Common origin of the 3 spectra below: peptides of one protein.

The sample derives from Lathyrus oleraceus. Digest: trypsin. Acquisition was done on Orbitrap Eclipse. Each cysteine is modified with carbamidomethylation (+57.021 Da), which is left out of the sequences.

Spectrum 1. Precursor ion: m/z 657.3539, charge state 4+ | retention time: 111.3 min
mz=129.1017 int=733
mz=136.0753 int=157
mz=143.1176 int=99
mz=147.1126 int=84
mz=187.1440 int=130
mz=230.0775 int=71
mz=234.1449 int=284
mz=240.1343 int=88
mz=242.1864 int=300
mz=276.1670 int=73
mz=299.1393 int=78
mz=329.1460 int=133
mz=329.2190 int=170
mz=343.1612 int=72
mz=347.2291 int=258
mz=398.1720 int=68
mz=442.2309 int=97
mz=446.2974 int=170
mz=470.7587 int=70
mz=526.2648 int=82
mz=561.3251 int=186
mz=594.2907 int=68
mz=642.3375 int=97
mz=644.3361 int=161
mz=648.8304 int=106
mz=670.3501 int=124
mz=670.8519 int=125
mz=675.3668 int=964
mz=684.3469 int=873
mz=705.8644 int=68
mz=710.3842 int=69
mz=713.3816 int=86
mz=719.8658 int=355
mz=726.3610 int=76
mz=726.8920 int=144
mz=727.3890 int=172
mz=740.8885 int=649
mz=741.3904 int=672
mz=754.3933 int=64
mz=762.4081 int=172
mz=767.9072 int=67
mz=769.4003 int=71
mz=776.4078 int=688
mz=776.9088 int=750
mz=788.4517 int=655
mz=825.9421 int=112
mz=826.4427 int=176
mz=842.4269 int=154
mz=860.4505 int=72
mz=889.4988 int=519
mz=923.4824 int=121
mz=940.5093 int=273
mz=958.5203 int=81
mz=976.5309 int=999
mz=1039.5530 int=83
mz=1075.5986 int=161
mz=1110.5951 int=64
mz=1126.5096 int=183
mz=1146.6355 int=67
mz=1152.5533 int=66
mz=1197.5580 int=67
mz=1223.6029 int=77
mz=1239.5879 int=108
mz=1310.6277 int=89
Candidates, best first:
  IKSPSEAEKYYAIAVSTLNDVLSK | 99%
Fragment matches:
ion	m/z
y9	976.5309
y6	675.3668
b12²⁺	684.3469
b14²⁺+i	776.9088
y1-H2O	129.1017
b14²⁺	776.4078
b13²⁺+i	741.3904
y7	788.4517
b13²⁺	740.8885
y8	889.4988
b2	242.1864
y2	234.1449
y3	347.2291
y5	561.3251
b15²⁺+i	826.4427
b3	329.2190
y4	446.2974
y10	1075.5986
imm(Y)	136.0753
b8	842.4269
int NDV	329.1460
b15²⁺	825.9421
b11²⁺	648.8304
int LNDV	442.2309
b7	713.3816
y1	147.1126
int KYYA	526.2648
y9-H2O	958.5203
int LND	343.1612
b16-H2O²⁺	860.4505
int ND	230.0775
int YYA	398.1720
y11	1146.6355

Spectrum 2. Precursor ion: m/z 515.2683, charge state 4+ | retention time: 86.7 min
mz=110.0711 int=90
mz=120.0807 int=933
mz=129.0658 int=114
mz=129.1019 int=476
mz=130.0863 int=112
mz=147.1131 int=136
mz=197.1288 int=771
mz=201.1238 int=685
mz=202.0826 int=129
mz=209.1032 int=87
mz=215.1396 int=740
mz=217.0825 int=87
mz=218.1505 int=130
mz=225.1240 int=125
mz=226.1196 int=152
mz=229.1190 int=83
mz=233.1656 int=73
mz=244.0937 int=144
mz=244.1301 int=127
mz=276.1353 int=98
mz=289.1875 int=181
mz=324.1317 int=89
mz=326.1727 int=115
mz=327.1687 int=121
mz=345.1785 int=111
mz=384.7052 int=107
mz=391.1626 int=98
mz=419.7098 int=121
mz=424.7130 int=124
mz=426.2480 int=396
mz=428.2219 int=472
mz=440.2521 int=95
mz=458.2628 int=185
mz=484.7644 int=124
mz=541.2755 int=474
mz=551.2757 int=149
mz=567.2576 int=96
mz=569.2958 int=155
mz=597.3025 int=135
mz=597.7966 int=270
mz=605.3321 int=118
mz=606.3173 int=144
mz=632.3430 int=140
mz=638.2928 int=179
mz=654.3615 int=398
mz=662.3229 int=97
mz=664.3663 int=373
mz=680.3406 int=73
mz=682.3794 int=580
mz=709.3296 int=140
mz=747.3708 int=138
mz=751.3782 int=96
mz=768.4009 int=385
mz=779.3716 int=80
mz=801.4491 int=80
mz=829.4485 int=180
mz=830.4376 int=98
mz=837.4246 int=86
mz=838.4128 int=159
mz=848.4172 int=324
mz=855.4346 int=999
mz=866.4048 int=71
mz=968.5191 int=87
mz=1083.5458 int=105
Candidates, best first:
  ELTDKLFQDISNLDHAAK | 99%
Fragment matches:
ion	m/z
y8	855.4346
imm(F)	120.0807
a2	215.1396
y2-NH3	201.1238
b6-H2O	682.3794
y1-H2O	129.1019
y5	541.2755
y8²⁺	428.2219
y6	654.3615
y4	426.2480
y7	768.4009
y11-NH3²⁺	597.7966
int LTDK	458.2628
y3	289.1875
b7-H2O	829.4485
y8-NH3	838.4128
b5-H2O	569.2958
int QD	244.0937
y1	147.1131
y11-H2O²⁺	597.3025
y2	218.1505
int SN	202.0826
int DK	244.1301
b2-H2O	225.1240
y9²⁺	484.7644
y8-NH3²⁺	419.7098
int TDK-H2O	327.1687
b3-H2O	326.1727
y1-NH3	130.0863
int TDK	345.1785
y7²⁺	384.7052
y10	1083.5458
int FQ	276.1353
b7-NH3	830.4376
int FQD	391.1626
y7-NH3	751.3782
imm(H)	110.0711
int DHA	324.1317
int TD	217.0825
int HA	209.1032
y9	968.5191
y8-H2O	837.4246
int DI	229.1190

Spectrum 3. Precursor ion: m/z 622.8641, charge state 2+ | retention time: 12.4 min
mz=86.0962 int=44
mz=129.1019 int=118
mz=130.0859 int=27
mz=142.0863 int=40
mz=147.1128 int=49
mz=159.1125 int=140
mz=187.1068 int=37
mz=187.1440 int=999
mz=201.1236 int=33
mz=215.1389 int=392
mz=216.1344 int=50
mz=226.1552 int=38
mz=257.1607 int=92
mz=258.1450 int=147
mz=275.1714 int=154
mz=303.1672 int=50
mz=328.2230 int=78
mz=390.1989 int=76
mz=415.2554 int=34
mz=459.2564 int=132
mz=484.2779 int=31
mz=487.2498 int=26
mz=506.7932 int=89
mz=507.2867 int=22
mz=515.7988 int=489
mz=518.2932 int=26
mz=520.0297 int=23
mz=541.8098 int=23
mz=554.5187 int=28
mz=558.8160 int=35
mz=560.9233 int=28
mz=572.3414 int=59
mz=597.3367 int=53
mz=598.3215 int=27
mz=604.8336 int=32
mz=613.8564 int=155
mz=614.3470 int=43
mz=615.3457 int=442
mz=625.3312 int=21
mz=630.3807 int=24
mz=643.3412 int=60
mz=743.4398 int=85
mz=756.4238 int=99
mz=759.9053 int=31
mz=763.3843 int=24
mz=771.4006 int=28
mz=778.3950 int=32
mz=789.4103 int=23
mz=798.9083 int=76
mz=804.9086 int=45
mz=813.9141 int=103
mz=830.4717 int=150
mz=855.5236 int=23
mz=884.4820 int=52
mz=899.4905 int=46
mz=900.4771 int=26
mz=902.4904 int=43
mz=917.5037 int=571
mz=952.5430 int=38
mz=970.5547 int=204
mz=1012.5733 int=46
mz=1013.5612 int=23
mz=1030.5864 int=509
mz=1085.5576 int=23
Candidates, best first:
  TIISSKPKDQK | 99%
Fragment matches:
ion	m/z
a2	187.1440
y8	917.5037
y9	1030.5864
y9²⁺	515.7988
y5	615.3457
b2	215.1389
b9	970.5547
precursor-H2O²⁺	613.8564
y2	275.1714
y7	830.4717
y2-NH3	258.1450
y8²⁺	459.2564
y1-H2O	129.1019
y2-H2O	257.1607
y9-H2O²⁺	506.7932
y6	743.4398
b3	328.2230
y3	390.1989
y10²⁺	572.3414
y5-H2O	597.3367
int SSK	303.1672
int SK	216.1344
y1	147.1128
y8-H2O	899.4905
y9-H2O	1012.5733
imm(L/I)	86.0962
precursor-NH3²⁺	614.3470
b9-H2O	952.5430
int KP	226.1552
b4	415.2554
int IS	201.1236
b5-H2O	484.2779
y5-NH3	598.3215
y1-NH3	130.0859
y4	518.2932
y8-NH3	900.4771
b6	630.3807
b8	855.5236
y9-NH3	1013.5612
y9-NH3²⁺	507.2867

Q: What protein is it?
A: 16 kDa subunit of oxygen evolving system of photosystem II (psbQ, Q7Y1T5, Pisum sativum).

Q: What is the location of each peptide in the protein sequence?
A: TIISSKPKDQK (176-186), ELTDKLFQDISNLDHAAK (191-208), IKSPSEAEKYYAIAVSTLNDVLSK (209-232).

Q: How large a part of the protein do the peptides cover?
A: A total of 53 of 234 residues (23%).